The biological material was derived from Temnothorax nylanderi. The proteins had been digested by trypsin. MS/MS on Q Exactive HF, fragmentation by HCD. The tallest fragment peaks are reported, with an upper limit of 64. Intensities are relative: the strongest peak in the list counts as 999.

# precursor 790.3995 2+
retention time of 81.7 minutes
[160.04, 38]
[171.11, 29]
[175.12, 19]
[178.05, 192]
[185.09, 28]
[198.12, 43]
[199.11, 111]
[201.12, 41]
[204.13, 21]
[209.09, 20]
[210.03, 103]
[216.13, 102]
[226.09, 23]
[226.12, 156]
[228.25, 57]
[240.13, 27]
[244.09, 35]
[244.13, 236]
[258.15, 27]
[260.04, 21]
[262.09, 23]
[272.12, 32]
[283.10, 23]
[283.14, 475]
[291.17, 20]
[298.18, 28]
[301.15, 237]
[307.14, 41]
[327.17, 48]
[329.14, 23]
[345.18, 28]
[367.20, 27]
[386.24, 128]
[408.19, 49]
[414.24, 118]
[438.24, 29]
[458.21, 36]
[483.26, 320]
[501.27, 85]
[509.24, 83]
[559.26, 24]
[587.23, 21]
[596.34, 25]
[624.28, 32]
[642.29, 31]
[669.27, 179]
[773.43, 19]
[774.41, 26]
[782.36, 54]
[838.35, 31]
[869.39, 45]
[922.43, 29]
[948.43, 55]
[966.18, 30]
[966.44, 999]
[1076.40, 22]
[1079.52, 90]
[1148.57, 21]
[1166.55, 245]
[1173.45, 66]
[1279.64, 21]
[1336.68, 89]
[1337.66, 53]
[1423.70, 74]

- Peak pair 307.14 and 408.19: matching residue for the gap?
  The difference is 101.05, which corresponds to threonine (T), residue mass 101.05.

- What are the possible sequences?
  1. (+57.02)-VSGISIPSIC(+57.02)TTC(+57.02)K - 90%

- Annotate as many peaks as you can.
  966.44 → y8
283.14 → b3-H2O
483.26 → b5-H2O
1166.55 → y10
301.15 → b3
244.13 → b2
669.27 → y5
226.12 → b2-H2O
386.24 → a4
414.24 → b4
216.13 → a2
1079.52 → y9
1336.68 → y12
501.27 → b5
509.24 → y4
1423.70 → y13
948.43 → y8-H2O
782.36 → y6
408.19 → y3
869.39 → y7
201.12 → internal IS
307.14 → y2
458.21 → internal PSIC(+57.02)
171.11 → internal GI
345.18 → internal SGIS
298.18 → internal SIP
185.09 → internal PS
258.15 → internal SGI
240.13 → internal SGI-H2O
596.34 → b6-H2O
559.26 → internal PSIC(+57.02)T
262.09 → internal C(+57.02)T
1279.64 → y11

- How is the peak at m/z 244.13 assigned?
  The ion at m/z 244.13 is b2, corresponding to the first 2 residues (VS), charge 1+.

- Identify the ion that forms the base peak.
  For m/z 966.44, the assignment is y8: the last 8 residues (PSICTTCK), charge 1+.